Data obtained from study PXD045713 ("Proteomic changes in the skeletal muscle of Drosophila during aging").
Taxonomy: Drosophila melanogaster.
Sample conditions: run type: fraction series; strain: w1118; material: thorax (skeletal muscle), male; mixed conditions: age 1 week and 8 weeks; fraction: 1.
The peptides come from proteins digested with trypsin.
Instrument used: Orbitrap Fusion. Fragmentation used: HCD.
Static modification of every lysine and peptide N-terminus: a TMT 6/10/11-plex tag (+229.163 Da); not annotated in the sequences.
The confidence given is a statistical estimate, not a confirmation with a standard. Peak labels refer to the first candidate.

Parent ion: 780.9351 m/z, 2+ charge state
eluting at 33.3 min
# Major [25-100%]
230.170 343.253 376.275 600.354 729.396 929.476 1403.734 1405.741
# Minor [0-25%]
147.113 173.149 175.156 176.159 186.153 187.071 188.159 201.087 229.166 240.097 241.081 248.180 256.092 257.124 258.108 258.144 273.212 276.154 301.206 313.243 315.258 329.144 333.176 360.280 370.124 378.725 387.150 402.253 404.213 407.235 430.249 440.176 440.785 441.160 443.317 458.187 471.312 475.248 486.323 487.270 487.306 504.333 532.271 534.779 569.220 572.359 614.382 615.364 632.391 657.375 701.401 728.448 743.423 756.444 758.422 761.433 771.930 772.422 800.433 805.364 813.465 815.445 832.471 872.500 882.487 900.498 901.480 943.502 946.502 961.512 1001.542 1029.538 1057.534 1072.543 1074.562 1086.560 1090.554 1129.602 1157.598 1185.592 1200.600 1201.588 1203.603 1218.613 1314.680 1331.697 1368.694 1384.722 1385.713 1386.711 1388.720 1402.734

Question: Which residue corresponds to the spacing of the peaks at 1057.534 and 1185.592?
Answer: Here the gap is 128.058, a match for glutamine (Q) with its residue mass of 128.059.

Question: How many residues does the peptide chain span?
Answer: Residues: 9.

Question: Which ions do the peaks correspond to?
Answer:
m/z 376.275: y1 +K
m/z 504.333: y2 +Q
m/z 632.391: y3 +Q
m/z 761.433: y4 +E
m/z 832.471: y5 +A
m/z 961.512: y6 +E
m/z 1090.554: y7 +E
m/z 1218.613: y8 +Q
m/z 343.253: b1 +L
m/z 471.312: b2 +Q
m/z 600.354: b3 +E
m/z 729.396: b4 +E
m/z 800.433: b5 +A
m/z 929.476: b6 +E
m/z 1057.534: b7 +Q
m/z 1185.592: b8 +Q
m/z 486.323: y2-H2O
m/z 487.306: y2-NH3
m/z 614.382: y3-H2O
m/z 615.364: y3-NH3
m/z 743.423: y4-H2O
m/z 815.445: y5-NH3
m/z 943.502: y6-H2O
m/z 1072.543: y7-H2O
m/z 1200.600: y8-H2O
m/z 1201.588: y8-NH3
m/z 315.258: a1
m/z 443.317: a2
m/z 572.359: a3
m/z 701.401: a4
m/z 901.480: a6
m/z 1029.538: a7
m/z 1157.598: a8
m/z 771.930: precursor-H2O^2
m/z 772.422: precursor-NH3^2
m/z 201.087: int(EA)
m/z 240.097: int(QE-H2O)
m/z 257.124: int(QQ)
m/z 258.108: int(QE)
m/z 329.144: int(AEQ)
m/z 387.150: int(QEE)
m/z 458.187: int(QEEA)
m/z 230.170: intact tag

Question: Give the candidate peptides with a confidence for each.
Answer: LQEEAEQQK
Match probability: 0.99

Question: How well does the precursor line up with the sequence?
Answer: m/z calculated: 780.9353. Resulting error: -0.3 ppm.